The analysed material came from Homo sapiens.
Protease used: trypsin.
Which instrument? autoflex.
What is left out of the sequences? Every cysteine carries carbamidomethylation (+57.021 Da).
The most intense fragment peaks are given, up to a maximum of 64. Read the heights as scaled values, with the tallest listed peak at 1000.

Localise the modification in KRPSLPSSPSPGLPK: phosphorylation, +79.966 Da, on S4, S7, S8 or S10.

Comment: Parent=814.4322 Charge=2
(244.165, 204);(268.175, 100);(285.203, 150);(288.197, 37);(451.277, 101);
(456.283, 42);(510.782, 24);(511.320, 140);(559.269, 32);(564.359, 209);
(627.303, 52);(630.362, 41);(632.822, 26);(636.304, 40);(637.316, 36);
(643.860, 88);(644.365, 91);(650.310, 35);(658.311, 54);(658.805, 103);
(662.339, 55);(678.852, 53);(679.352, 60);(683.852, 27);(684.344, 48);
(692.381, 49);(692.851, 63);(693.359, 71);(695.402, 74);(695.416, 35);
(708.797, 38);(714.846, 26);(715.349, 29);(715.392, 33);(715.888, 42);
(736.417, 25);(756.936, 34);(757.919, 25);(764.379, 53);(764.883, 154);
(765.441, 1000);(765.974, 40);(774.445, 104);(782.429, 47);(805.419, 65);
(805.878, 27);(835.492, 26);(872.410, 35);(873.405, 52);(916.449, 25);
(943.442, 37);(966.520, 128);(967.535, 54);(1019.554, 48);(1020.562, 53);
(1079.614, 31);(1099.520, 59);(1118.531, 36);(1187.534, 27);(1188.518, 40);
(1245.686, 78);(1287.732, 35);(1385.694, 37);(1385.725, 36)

The modification must be on S4, not on S7, to fit b5 at 662.339, y10 at 966.520 and y11 at 1079.614. S4 fits b5 at 662.339, y8 at 782.429 and y10 at 966.520; the alternative, S8, fails to. Evidence: b5 at 662.339, y7 at 695.402 and y10 at 966.520. Fits S4. Does not fit S10. S4 carries the modification: KRPS[+79.9663]LPSSPSPGLPK.

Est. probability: 99%
Peak annotations: 244.17 (y2); 268.18 (b2-NH3); 285.20 (b2); 451.28 (b4-H3PO4); 511.32 (y5); 559.27 (b10²⁺); 564.36 (b5-H3PO4); 627.30 (b12-H2O²⁺); 636.30 (b12²⁺); 643.86 (b13-H3PO4²⁺); 644.37 (b13-H3PO4²⁺ M+1); 662.34 (b5); 683.85 (b13-H2O²⁺); 684.34 (b13-NH3²⁺); 692.38 (b14-H3PO4²⁺); 692.85 (b13²⁺); 693.36 (b13²⁺ M+1); 695.40 (y7); 765.44 (prec-H3PO4²⁺); 782.43 (y8); 805.42 (prec-H2O²⁺); 835.49 (b8-H3PO4); 966.52 (y10); 1019.55 (b10-H3PO4); 1020.56 (b10-H3PO4 M+1); 1079.61 (y11); 1099.52 (b10-H2O); 1245.69 (y13-H3PO4)